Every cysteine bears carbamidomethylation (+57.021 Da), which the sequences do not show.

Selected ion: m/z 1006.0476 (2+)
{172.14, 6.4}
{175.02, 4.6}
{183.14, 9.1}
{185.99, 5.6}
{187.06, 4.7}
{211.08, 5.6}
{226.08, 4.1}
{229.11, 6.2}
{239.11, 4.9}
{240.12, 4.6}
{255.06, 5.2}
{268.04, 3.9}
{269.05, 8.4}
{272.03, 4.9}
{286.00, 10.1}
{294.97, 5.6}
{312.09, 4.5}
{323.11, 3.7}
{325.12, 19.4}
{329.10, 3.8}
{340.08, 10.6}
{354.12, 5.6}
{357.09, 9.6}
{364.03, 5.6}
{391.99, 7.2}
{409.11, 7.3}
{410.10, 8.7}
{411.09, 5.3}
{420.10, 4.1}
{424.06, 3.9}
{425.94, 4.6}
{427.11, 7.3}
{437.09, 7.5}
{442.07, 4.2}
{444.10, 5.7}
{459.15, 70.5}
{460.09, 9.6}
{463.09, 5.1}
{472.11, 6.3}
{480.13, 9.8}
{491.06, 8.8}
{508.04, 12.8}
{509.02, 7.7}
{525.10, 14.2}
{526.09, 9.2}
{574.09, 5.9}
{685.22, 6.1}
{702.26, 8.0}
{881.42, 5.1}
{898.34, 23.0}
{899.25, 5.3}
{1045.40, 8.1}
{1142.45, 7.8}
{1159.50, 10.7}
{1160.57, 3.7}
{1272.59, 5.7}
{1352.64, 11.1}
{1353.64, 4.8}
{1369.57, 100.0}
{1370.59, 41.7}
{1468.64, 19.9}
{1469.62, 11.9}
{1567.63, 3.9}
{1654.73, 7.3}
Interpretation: GNNASVVPINFPVKDGINR
Probability: 0.99
Share of listed intensity explained: 69% | Bonds covered: 14 of 18 | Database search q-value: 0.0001 | Protein match: Putative baseplate component (ORF73, F1D195) | Measured neutral mass: 2010.081 Da | Order taken from the database: G1-N2, P12-V13, G16-N18
Annotation:
175.02: y1
459.15: y4
574.09: y5
702.26: y6
898.34: y8
1045.40: y9
1159.50: y10
1272.59: y11
1369.57: y12
1468.64: y13
1567.63: y14
1654.73: y15
172.14: b2
286.00: b3
357.09: b4
444.10: b5
272.03: y2-NH3
442.07: y4-NH3
881.42: y8-NH3
1142.45: y10-NH3
1352.64: y12-NH3
268.04: b3-H2O
269.05: b3-NH3
340.08: b4-NH3
425.94: b5-H2O
427.11: b5-NH3
525.10: b6-H2O
329.10: a4
460.09: y4 13C
899.25: y8 13C
1160.57: y10 13C
1353.64: y12-NH3 13C
1370.59: y12 13C
1469.62: y13 13C

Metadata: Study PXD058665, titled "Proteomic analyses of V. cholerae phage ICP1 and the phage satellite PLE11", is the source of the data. The study covers Vibrio cholerae O1 biovar El Tor str. N16961 and Vibrio phage ICP1_2006_E. Recorded for this sample: strain: ICP1_2006_Dha_E deltaCRISPR deltacas2-3; material: purified ICP1 virions; genotype: PLE-negative host; treatment: infection with ICP1_2006_Dha_E deltaCRISPR deltacas2-3 at MOI 2.5. The protein sample was treated with trypsin for digestion. Which instrument and fragmentation? Orbitrap Fusion Lumos and HCD. Fragment masses are of low resolution, good to about 0.5 m/z.